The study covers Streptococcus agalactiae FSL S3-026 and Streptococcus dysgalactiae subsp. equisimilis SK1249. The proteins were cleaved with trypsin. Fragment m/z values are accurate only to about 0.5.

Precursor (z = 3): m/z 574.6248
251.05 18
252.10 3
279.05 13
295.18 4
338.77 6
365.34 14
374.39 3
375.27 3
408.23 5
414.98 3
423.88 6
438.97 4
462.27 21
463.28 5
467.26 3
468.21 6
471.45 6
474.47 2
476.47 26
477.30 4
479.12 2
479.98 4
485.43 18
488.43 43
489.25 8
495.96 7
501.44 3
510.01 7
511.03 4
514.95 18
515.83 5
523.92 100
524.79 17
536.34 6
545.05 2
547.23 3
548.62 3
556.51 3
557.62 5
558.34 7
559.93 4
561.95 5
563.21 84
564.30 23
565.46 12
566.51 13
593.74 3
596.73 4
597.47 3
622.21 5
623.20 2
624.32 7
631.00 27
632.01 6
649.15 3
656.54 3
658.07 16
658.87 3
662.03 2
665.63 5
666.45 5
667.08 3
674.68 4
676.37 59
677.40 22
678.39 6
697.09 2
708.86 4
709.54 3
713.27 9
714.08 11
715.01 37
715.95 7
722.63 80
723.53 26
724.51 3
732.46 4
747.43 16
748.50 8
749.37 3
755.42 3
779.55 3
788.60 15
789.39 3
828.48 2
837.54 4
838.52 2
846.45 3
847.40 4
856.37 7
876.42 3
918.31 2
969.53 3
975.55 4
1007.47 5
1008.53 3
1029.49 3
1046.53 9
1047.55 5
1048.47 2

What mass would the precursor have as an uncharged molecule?
Take the m/z, subtract 1.00728, multiply what remains by 3, and you get 1720.853 Da.

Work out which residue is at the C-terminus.
Lysine, K.

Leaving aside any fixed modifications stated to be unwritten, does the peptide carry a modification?
No, none to report.

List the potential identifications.
DYEKPVNEAITSVEK
Estimated confidence: 99%
Competing matches: none close

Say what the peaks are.
523.92 -> b9 2+, 563.21 -> y5, 722.63 -> y13 2+, 676.37 -> y6, 488.43 -> b8 2+, 715.01 -> b13-H2O 2+, 631.00 -> b11 2+, 564.30 -> y5 isotope, 677.40 -> y6 isotope, 462.27 -> y4, 514.95 -> b9-H2O 2+, 251.05 -> a2, 658.07 -> y12 2+, 747.43 -> y7, 788.60 -> b14 2+, 365.34 -> y7-H2O 2+, 279.05 -> b2, 1046.53 -> b9, 748.50 -> y7 isotope, 463.28 -> y4 isotope, 1047.55 -> b9 isotope, 876.42 -> y8, 375.27 -> y3, 846.45 -> b7

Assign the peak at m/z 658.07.
The ion observed at m/z 658.07 is y12 2+. It represents the last 12 residues (KPVNEAITSVEK), charge 2+.

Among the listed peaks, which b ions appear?
b2, b7, b8, b9, b11 and b14.

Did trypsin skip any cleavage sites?
No missed sites.